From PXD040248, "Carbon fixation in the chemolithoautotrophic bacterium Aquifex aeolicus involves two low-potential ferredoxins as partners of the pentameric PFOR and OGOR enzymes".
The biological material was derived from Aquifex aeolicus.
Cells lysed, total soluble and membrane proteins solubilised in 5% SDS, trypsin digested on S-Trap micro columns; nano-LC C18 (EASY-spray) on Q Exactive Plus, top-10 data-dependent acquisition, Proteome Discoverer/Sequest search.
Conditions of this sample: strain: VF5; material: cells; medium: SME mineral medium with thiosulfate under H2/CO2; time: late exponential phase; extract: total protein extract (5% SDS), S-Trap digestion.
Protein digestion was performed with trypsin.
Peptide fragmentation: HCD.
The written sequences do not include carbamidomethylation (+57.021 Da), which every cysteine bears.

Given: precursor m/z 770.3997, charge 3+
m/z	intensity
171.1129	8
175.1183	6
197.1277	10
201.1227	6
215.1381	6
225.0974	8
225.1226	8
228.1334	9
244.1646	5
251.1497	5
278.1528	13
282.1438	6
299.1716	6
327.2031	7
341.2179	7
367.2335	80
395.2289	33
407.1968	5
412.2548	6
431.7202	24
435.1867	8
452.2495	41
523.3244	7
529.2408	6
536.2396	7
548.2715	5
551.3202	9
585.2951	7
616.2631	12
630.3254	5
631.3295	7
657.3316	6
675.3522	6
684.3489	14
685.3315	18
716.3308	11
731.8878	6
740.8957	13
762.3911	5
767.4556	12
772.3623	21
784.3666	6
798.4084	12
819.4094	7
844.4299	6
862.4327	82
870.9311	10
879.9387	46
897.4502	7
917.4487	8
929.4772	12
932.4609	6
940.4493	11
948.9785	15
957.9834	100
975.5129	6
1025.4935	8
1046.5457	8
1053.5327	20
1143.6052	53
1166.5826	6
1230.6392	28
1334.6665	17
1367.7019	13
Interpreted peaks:
171.1129  int IG
197.1277  a2
225.0974  int HS
225.1226  b2
228.1334  int GIG
251.1497  int IH
278.1528  y2
282.1438  b3
327.2031  int PTK
341.2179  int IGIG
367.2335  a4
395.2289  b4
407.1968  y3
431.7202  y7²⁺
435.1867  int GVYD
452.2495  b5
523.3244  a6
529.2408  int YDIH
536.2396  y4
551.3202  b6
675.3522  y12-H2O²⁺
684.3489  y12²⁺
716.3308  int PTKEEM
731.8878  y13-H2O²⁺
740.8957  y13²⁺
798.4084  y14²⁺
844.4299  y7-H2O
862.4327  y7
870.9311  y15-H2O²⁺
879.9387  y15²⁺
929.4772  y16²⁺
948.9785  y17-H2O²⁺
957.9834  y17²⁺
975.5129  y8
1046.5457  y9
1143.6052  y10
1166.5826  b11
1230.6392  y11
1334.6665  b13
1367.7019  y12
Peptide call: (-17.03)-QIGIGVYDIHSPAIPTKEEMK
ID confidence: 0.99
Other possibilities: none in contention
Modifications: cyclisation to pyroglutamate on the N-terminus
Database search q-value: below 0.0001
Protein: 5-methyltetrahydropteroyltriglutamate--homocysteine methyltransferase (metE, O67606)
Position in protein: 688-708
Protein's organism: Aquifex aeolicus
Precursor neutral mass: 2308.177 Da
Stretches of unproven order: Q1-I2, P15-K17, M20-K21